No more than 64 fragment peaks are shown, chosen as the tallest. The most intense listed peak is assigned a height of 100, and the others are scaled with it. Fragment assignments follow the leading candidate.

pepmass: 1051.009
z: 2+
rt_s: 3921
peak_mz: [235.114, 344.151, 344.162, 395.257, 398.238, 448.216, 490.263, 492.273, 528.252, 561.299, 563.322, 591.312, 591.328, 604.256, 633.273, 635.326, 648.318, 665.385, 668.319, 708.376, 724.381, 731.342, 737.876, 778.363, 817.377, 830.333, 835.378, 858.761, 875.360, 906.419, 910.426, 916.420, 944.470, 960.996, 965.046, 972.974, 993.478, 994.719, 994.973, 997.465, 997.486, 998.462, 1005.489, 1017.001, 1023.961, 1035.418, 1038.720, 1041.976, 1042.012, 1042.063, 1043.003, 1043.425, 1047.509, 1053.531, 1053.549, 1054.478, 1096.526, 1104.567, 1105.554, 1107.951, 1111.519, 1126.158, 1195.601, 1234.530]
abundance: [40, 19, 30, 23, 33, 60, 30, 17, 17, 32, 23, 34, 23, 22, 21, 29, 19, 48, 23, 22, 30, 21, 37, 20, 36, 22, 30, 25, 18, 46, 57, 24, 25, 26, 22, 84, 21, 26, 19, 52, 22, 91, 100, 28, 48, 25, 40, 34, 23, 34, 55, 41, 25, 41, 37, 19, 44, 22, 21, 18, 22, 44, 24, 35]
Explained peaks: [(448.216, "y4"), (561.299, "y5"), (708.376, "y6"), (910.426, "y8"), (997.465, "y9"), (1096.526, "y10"), (1195.601, "y11"), (916.420, "y17(2+)"), (972.974, "y18(2+)"), (490.263, "b5"), (591.312, "b6"), (835.378, "b8"), (906.419, "b9"), (1005.489, "b10"), (1104.567, "b11"), (817.377, "b8-H2O"), (563.322, "a6"), (1042.012, "precursor-H2O(2+)")]
Best hit: GVLGYTEDAVVSSDFLGDTR 0.99
Mods: none | Share of listed intensity explained: 35% | Bond coverage: 12 of 19 | Precursor neutral mass: 2100.003 Da

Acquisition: Protease used: trypsin. MS instrument: timsTOF Pro.